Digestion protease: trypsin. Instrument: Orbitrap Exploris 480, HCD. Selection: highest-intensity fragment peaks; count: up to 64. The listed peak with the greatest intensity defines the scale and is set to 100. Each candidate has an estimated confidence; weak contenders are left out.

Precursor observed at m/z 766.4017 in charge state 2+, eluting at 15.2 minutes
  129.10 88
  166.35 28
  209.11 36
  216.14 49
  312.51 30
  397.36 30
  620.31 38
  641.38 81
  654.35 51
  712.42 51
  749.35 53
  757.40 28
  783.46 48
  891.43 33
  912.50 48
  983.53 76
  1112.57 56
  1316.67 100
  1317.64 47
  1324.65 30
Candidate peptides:
- SKGFEAEAAPQGALR - 99%
Mods: none
Elemental formula: C66H106N20O22
Intensity explained: 66%
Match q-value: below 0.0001
Order taken from the database: S1-K2, G3-F4, P10-R15
Assignments:
1316.67 y13
641.38 y6
983.53 y10
1112.57 y11
749.35 b7
712.42 y7
216.14 b2
783.46 y8
912.50 y9
620.31 b6
891.43 b9
757.40 prec-H2O(2+)